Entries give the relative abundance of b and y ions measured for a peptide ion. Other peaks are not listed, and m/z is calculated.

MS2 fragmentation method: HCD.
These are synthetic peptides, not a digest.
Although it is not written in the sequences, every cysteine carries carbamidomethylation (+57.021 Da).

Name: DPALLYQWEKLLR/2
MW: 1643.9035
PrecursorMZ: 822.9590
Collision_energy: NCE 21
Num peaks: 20
175.119 5 y1
284.124 5 b3
288.203 2 y2
397.208 9 b4
401.287 2 y3
510.292 11 b5
529.382 7 y4
624.859 4 y9++
658.425 3 y5
673.356 4 b6
681.401 4 y10++
716.919 5 y11++
765.446 100 y12++
801.414 5 b7
844.504 5 y6
972.562 5 y7
1116.536 4 b9
1135.626 13 y8
1248.710 6 y9
1357.715 2 b11

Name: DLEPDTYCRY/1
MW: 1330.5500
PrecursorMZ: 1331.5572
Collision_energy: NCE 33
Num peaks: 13
229.118 4 b2
338.182 5 y2
358.161 4 b3
498.213 6 y3
661.276 7 y4
671.288 4 b6
762.324 100 y5
834.352 3 b7
974.404 64 y7
994.382 1 b8
1103.446 2 y8
1150.483 7 b9
1216.530 42 y9

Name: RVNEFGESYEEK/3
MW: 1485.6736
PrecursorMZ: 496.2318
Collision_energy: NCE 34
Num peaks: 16
147.113 6 y1
250.135 1 b4++
256.177 4 b2
276.155 13 y2
370.220 22 b3
405.198 8 y3
499.262 100 b4
568.261 11 y4
646.331 11 b5
655.293 30 y5
703.352 18 b6
784.336 7 y6
832.395 5 b7
841.357 30 y7
919.427 2 b8
988.426 2 y8

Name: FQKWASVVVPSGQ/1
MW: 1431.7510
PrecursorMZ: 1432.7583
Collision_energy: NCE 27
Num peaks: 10
276.134 2 b2
388.183 10 y4
487.251 4 y5
590.309 4 b4
661.346 8 b5
748.378 4 b6
847.446 23 b7
946.515 36 b8
1045.583 100 b9
1142.636 3 b10

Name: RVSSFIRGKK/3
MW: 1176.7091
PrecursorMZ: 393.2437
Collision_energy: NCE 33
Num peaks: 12
147.113 42 y1
256.177 9 b2
343.209 14 b3
423.751 31 b7++
430.241 42 b4
452.262 28 b8++
461.777 33 y8++
488.330 10 y4
516.309 100 b9++
577.309 33 b5
690.393 10 b6
835.515 7 y7

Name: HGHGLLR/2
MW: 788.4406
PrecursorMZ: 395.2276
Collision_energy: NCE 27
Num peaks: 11
175.119 25 y1
195.088 84 b2
298.187 27 y5++
308.172 4 b6++
326.698 26 y6++
401.287 3 y3
458.309 48 y4
502.252 7 b5
595.367 77 y5
615.336 4 b6
652.389 100 y6

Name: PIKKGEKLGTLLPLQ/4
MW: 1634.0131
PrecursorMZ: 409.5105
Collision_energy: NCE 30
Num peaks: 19
147.076 84 y1
211.144 20 b2
260.160 5 y2
339.239 4 b3
389.248 13 b11+++
426.943 13 b12+++
447.792 5 b8++
459.294 7 b13+++
467.334 3 b4
476.303 3 b9++
513.327 4 y14+++
526.827 15 b10++
583.369 97 b11++
639.911 100 b12++
653.398 5 b6
688.437 5 b13++
781.493 3 b7
894.577 5 b8
1052.646 4 b10

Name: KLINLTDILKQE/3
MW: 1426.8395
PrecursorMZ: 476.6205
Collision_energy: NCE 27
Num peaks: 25
148.060 11 y1
235.160 1 b4++
242.186 23 b2
259.153 8 y4++
276.119 25 y2
291.702 3 b5++
315.695 16 y5++
342.226 18 b6++
355.270 22 b3
373.208 2 y6++
399.740 4 b7++
404.214 60 y3
423.732 4 y7++
456.282 2 b8++
469.313 42 b4
517.298 100 y4
582.397 84 b5
630.382 29 y5
640.900 5 b11++
683.445 9 b6
745.409 66 y6
798.472 70 b7
846.457 8 y7
911.556 12 b8
1024.640 3 b9